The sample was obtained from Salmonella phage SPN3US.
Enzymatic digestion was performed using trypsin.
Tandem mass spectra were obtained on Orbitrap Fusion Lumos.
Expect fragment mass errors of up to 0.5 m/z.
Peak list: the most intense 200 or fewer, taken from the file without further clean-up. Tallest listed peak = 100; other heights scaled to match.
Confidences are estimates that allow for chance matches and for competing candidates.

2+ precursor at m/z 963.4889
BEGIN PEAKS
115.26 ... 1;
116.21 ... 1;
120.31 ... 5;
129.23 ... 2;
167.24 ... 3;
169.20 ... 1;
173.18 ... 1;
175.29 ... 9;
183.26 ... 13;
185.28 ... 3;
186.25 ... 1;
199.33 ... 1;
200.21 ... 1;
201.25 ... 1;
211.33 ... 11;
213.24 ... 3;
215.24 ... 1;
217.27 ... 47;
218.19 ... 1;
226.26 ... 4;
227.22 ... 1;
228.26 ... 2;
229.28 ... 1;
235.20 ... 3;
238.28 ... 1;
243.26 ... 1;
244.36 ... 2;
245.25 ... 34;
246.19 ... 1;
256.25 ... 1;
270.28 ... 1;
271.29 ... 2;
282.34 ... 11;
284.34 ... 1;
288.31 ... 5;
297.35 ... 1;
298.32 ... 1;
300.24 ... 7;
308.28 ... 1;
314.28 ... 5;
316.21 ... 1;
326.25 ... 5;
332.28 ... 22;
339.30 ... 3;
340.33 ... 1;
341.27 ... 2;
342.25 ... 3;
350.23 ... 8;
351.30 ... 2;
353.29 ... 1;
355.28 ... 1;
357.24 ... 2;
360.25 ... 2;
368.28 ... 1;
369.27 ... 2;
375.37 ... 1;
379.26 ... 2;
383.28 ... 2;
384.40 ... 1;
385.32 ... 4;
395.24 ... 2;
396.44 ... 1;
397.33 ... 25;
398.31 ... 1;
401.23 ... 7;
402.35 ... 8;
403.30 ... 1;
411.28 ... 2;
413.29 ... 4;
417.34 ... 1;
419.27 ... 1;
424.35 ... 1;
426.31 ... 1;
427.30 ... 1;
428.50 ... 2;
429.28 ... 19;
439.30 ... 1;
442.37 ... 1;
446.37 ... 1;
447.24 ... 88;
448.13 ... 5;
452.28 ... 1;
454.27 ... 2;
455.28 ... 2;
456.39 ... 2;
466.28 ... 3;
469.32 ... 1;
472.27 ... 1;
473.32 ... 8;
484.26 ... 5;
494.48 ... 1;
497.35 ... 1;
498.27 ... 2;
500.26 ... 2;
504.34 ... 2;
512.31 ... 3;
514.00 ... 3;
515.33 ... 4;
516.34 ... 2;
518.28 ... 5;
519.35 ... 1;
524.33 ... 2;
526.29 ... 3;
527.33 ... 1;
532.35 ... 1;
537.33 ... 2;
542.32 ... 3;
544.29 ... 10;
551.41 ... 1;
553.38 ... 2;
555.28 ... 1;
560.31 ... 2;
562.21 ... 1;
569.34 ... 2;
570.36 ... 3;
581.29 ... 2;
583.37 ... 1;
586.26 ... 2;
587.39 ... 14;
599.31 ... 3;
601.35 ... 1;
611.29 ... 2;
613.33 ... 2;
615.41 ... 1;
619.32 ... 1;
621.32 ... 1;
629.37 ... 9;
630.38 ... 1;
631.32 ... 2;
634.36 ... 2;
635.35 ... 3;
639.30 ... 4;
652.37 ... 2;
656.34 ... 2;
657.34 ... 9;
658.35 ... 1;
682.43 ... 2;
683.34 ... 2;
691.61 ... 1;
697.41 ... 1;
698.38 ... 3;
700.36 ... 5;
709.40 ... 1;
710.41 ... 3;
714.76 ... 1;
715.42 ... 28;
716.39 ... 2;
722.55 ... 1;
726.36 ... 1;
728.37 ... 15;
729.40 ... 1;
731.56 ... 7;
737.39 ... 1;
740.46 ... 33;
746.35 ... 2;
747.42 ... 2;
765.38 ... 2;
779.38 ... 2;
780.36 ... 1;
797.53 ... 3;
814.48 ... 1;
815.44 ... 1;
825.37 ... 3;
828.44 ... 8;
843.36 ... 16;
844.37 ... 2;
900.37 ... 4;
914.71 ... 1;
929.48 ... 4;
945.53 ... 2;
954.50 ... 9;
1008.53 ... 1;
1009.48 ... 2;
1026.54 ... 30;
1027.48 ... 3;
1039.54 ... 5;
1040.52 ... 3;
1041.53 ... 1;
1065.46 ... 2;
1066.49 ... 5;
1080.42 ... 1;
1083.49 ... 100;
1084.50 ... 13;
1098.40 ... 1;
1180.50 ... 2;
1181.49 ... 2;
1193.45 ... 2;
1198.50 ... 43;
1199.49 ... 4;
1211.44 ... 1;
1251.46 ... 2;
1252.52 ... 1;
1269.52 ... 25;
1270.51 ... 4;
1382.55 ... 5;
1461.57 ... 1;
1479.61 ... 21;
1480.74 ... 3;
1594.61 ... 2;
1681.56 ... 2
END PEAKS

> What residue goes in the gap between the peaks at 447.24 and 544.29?
The gap amounts to 97.05; the matching residue is proline (P) at residue mass 97.05.

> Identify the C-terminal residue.
It is arginine (R).

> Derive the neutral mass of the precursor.
Neutral mass: 1924.963 Da; formula: (m/z − 1.00728) × 2.

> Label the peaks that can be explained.
175.29 [y(1)], 217.27 [a(2)], 245.25 [b(2)], 288.31 [y(2)], 314.28 [b(3)-H2O], 332.28 [b(3)], 385.32 [y(3)-NH3], 402.35 [y(3)], 403.30 [y(3) isotope], 429.28 [b(4)-H2O], 447.24 [b(4)], 448.13 [b(4) isotope], 473.32 [y(4)], 514.00 [y(9) 2+], 526.29 [b(5)-H2O], 527.33 [b(5)-H2O isotope], 542.32 [y(10) 2+], 544.29 [b(5)], 570.36 [y(5)-NH3], 587.39 [y(5)], 629.37 [a(6)], 635.35 [y(12) 2+], 639.30 [b(6)-H2O], 657.34 [b(6)], 658.35 [b(6) isotope], 698.38 [y(6)-NH3], 700.36 [a(7)], 710.41 [b(7)-H2O], 715.42 [y(6)], 716.39 [y(6) isotope], 728.37 [b(7)], 729.40 [b(7) isotope], 740.46 [y(14) 2+], 825.37 [b(8)-H2O], 828.44 [y(7)], 843.36 [b(8)], 844.37 [b(8) isotope], 900.37 [b(9)], 929.48 [y(8)], 954.50 [p-H2O 2+], 1026.54 [y(9)], 1027.48 [y(9) isotope], 1066.49 [y(10)-NH3], 1083.49 [y(10)], 1084.50 [y(10) isotope], 1198.50 [y(11)], 1199.49 [y(11) isotope], 1269.52 [y(12)], 1270.51 [y(12) isotope]

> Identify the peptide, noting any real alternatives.
PFSDPLADGPTIQNANLR
Est. probability: 99%

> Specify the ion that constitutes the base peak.
The peak at m/z 1083.49 is y(10): the last 10 residues (GPTIQNANLR), charge 1+.

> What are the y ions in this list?
y1, y2, y3, y4, y5, y6, y7, y8, y9, y10, y11, y12 and y14.

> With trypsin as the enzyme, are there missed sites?
Missed sites: 0.

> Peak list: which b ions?
b2, b3, b4, b5, b6, b7, b8 and b9.